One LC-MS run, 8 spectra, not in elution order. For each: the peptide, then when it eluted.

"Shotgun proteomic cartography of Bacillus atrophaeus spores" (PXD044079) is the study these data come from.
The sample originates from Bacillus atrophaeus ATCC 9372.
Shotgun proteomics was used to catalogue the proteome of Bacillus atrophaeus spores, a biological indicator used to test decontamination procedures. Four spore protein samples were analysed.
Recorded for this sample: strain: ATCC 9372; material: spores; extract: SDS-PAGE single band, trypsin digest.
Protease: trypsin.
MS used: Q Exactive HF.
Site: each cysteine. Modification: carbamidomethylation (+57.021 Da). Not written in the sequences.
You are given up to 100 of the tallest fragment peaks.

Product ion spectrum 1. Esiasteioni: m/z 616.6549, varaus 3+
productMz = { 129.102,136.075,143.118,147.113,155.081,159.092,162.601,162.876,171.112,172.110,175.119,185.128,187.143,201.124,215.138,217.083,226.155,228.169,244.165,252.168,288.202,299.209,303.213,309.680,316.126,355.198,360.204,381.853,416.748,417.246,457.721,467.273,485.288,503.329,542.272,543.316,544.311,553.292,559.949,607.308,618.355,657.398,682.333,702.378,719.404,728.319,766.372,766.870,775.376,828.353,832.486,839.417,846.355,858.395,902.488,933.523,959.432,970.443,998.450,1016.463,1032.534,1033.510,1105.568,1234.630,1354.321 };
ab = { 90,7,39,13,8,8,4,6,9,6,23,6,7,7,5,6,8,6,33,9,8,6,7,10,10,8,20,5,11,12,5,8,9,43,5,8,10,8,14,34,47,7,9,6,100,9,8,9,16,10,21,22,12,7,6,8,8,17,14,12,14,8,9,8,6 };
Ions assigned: 175.119 -> y1; 303.213 -> y2; 503.329 -> y4; 252.168 -> y4^2+; 618.355 -> y5; 309.680 -> y5^2+; 719.404 -> y6; 360.204 -> y6^2+; 832.486 -> y7; 416.748 -> y7^2+; 933.523 -> y8; 467.273 -> y8^2+; 1105.568 -> y10; 553.292 -> y10^2+; 1234.630 -> y11; 682.333 -> y12^2+; 775.376 -> y13^2+; 839.417 -> y14^2+; 559.949 -> y14^3+; 171.112 -> b2; 299.209 -> b3; 485.288 -> b4; 858.395 -> b7; 1016.463 -> b9; 702.378 -> y6-17; 766.372 -> y13-18^2+; 766.870 -> y13-17^2+; 998.450 -> b9-18; 143.118 -> a2; 187.143 -> int(TI-28); 201.124 -> int(SL); 215.138 -> int(TI); 217.083 -> int(TD); 228.169 -> int(VK); 316.126 -> int(WE); 159.092 -> Imm-W
Best hit: AVKWEEDGTITDSLKR
Conf.: confident
Lower-ranked matches: -
RT: 64.1 min

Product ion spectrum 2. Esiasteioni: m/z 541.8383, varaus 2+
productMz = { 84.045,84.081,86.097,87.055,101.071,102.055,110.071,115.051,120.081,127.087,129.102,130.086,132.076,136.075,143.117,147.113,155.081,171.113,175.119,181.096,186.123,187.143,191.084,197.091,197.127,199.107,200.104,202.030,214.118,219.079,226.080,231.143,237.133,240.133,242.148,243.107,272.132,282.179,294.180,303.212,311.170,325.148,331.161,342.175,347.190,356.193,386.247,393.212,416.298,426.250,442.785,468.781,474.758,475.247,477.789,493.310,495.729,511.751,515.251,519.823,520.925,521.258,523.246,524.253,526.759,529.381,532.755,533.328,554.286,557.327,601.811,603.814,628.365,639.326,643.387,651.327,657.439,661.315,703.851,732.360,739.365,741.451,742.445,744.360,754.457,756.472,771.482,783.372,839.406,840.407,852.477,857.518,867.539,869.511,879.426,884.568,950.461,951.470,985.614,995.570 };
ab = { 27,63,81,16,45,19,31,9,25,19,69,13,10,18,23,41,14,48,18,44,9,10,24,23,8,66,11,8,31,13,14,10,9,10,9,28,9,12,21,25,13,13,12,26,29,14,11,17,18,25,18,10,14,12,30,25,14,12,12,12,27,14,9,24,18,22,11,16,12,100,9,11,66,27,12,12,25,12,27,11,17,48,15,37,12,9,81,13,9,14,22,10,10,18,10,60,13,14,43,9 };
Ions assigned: 147.113 -> y1; 303.212 -> y2; 416.298 -> y3; 529.381 -> y4; 657.439 -> y5; 771.482 -> y6; 386.247 -> y6^2+; 884.568 -> y7; 442.785 -> y7^2+; 985.614 -> y8; 493.310 -> y8^2+; 199.107 -> b2; 554.286 -> b5; 468.781 -> b8^2+; 129.102 -> y1-18; 130.086 -> y1-17; 754.457 -> y6-17; 867.539 -> y7-17; 181.096 -> b2-18; 294.180 -> b3-18; 171.113 -> a2; 533.328 -> p-17^2+; 356.193 -> int(INQ); 84.045 -> Imm-Q-17; 84.081 -> Imm-K-17; 86.097 -> Imm-L/I; 87.055 -> Imm-N; 101.071 -> Imm-Q
Best hit: PTINQLIRK
Conf.: confident
Lower-ranked matches: -
RT: 50.4 min

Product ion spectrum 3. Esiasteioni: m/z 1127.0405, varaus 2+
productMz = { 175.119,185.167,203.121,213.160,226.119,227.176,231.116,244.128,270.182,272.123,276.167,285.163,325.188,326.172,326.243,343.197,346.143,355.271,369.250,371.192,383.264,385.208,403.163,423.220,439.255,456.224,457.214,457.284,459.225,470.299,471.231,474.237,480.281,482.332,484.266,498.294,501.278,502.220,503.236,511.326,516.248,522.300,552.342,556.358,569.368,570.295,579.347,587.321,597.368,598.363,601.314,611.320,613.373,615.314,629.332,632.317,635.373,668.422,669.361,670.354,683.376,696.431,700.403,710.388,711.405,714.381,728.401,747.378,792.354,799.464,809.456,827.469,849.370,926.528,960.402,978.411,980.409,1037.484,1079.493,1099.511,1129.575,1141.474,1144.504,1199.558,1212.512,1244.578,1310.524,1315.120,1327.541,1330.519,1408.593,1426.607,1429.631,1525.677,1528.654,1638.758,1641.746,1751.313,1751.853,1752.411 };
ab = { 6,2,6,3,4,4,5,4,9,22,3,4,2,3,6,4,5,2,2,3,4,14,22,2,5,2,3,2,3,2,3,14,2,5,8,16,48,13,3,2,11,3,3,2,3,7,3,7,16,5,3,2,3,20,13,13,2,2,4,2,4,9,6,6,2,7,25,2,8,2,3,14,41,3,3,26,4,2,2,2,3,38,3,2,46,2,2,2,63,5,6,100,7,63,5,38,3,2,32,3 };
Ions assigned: 175.119 -> y1; 276.167 -> y2; 501.278 -> y4; 632.317 -> y5; 792.354 -> y6; 849.370 -> y7; 978.411 -> y8; 1141.474 -> y9; 1212.512 -> y10; 1327.541 -> y11; 1426.607 -> y12; 1525.677 -> y13; 1638.758 -> y14; 1751.853 -> y15; 231.116 -> b2; 346.143 -> b3; 403.163 -> b4; 615.314 -> b6; 728.401 -> b7; 827.469 -> b8; 960.402 -> y8-18; 1310.524 -> y11-17; 1408.593 -> y12-18; 710.388 -> b7-18; 809.456 -> b8-18; 203.121 -> a2; 587.321 -> a6; 700.403 -> a7; 213.160 -> int(VL); 226.119 -> int(PQ); 227.176 -> int(LL); 270.182 -> int(GVL); 272.123 -> int(VDG); 326.243 -> int(VLL); 371.192 -> int(VDGV); 383.264 -> int(GVLL); 385.208 -> int(DGVL)
Best hit: MVDGVLLVVDAYEGCMPQTR
Conf.: confident
Lower-ranked matches: -
RT: 117.7 min

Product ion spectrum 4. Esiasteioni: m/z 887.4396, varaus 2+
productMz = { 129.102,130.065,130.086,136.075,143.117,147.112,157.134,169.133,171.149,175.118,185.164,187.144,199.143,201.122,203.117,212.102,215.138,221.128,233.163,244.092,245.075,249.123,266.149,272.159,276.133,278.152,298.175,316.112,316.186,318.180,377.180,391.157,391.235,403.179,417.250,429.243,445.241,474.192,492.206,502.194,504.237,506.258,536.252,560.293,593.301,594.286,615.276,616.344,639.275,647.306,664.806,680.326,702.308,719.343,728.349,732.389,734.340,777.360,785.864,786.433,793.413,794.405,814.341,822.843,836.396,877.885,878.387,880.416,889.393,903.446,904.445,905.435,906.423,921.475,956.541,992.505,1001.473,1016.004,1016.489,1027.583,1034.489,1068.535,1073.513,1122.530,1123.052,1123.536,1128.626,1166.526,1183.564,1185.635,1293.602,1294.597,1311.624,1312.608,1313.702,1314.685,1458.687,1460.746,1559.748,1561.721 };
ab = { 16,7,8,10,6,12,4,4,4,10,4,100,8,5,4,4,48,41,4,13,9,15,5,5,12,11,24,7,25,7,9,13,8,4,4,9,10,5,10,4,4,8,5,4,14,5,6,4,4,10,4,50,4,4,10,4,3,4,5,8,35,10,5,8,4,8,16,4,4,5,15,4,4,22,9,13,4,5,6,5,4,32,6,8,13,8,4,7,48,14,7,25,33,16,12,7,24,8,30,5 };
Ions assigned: 147.112 -> y1; 278.152 -> y2; 391.235 -> y3; 506.258 -> y4; 593.301 -> y5; 680.326 -> y6; 793.413 -> y7; 921.475 -> y8; 1068.535 -> y9; 1183.564 -> y10; 1311.624 -> y11; 1458.687 -> y12; 1559.748 -> y13; 215.138 -> b2; 316.186 -> b3; 129.102 -> y1-18; 130.086 -> y1-17; 903.446 -> y8-18; 904.445 -> y8-17; 1166.526 -> y10-17; 1293.602 -> y11-18; 1294.597 -> y11-17; 647.306 -> y11-18^2+; 298.175 -> b3-18; 445.241 -> b4-18; 187.144 -> a2; 201.122 -> int(LS); 221.128 -> int(TF-28); 244.092 -> int(QD); 249.123 -> int(TF); 276.133 -> int(FQ); 377.180 -> int(TFQ); 391.157 -> int(FQD); 403.179 -> int(LSSD); 492.206 -> int(TFQD)
Best hit: TITFQDFQLSSDLMK
Conf.: confident
Lower-ranked matches: -
RT: 113.8 min

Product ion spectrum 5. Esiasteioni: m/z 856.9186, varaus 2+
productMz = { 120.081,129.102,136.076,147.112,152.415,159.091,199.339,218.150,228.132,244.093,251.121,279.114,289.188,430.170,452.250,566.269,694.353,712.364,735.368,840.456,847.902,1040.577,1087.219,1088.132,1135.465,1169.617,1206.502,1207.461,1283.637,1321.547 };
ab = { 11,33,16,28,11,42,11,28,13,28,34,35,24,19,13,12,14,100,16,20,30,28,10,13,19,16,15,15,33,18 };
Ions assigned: 147.112 -> y1; 218.150 -> y2; 289.188 -> y3; 452.250 -> y4; 712.364 -> y6; 840.456 -> y7; 1040.577 -> y9; 1169.617 -> y10; 735.368 -> y12^2+; 244.093 -> b2; 430.170 -> b3; 129.102 -> y1-18; 847.902 -> p-18^2+; 136.076 -> Imm-Y; 159.091 -> Imm-W
Best hit: ENWNESLKPYYAAK
Conf.: confident
Lower-ranked matches: -
RT: 71.9 min

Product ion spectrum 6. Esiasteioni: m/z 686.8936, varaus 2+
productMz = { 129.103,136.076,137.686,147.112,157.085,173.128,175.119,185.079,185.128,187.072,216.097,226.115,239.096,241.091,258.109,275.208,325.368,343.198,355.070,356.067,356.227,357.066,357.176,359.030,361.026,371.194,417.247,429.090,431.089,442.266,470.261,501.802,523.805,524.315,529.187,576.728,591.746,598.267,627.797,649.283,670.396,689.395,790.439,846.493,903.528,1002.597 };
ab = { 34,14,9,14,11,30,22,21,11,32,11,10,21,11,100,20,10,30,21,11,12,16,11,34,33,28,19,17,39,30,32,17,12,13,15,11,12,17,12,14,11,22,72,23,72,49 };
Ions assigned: 147.112 -> y1; 417.247 -> y5; 689.395 -> y8; 790.439 -> y9; 903.528 -> y10; 1002.597 -> y11; 501.802 -> y11^2+; 187.072 -> b2; 258.109 -> b3; 371.194 -> b4; 470.261 -> b5; 129.103 -> y1-18; 343.198 -> y4-17; 442.266 -> a5; 185.128 -> int(AI)
Best hit: GEAIVITSGKGGVGK
Conf.: confident
Lower-ranked matches: -
RT: 41.1 min

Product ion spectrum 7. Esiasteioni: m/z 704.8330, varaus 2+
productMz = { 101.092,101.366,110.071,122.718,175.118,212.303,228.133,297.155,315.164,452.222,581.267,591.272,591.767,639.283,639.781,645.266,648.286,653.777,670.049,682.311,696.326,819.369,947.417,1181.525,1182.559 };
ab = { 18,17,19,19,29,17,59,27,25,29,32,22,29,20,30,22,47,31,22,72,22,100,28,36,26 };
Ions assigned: 175.118 -> y1; 452.222 -> y3; 581.267 -> y4; 682.311 -> y5; 819.369 -> y6; 947.417 -> y7; 1181.525 -> y9; 591.272 -> y9^2+; 648.286 -> y10^2+; 228.133 -> b2; 315.164 -> b3; 639.283 -> y10-18^2+; 639.781 -> y10-17^2+; 297.155 -> b3-18; 696.326 -> p-17^2+; 110.071 -> Imm-H
Best hit: INSFQHTEYNR
Conf.: confident
Lower-ranked matches: -
RT: 32.6 min

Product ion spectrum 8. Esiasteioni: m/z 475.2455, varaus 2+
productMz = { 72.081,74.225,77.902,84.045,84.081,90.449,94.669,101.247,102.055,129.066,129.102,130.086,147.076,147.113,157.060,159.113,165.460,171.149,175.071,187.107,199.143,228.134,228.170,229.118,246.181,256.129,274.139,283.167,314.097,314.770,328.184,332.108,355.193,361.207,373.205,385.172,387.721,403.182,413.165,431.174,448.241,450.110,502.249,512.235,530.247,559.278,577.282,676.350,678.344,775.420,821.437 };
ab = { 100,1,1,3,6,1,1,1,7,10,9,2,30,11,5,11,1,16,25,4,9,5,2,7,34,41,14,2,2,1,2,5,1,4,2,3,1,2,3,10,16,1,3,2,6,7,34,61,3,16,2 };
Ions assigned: 147.113 -> y1; 246.181 -> y2; 361.207 -> y3; 448.241 -> y4; 577.282 -> y5; 676.350 -> y6; 775.420 -> y7; 175.071 -> b2; 274.139 -> b3; 373.205 -> b4; 502.249 -> b5; 129.102 -> y1-18; 130.086 -> y1-17; 228.170 -> y2-18; 157.060 -> b2-18; 256.129 -> b3-18; 355.193 -> b4-18; 147.076 -> a2; 159.113 -> int(SV-28); 171.149 -> int(VV-28); 187.107 -> int(SV); 199.143 -> int(VV); 229.118 -> int(VE); 314.097 -> int(ESD-18); 328.184 -> int(VVE); 332.108 -> int(ESD); 431.174 -> int(VESD); 72.081 -> Imm-V; 84.045 -> Imm-E-18; 84.081 -> Imm-K-17; 102.055 -> Imm-E
Best hit: SSVVESDVK
Conf.: confident
Lower-ranked matches: -
RT: 27.4 min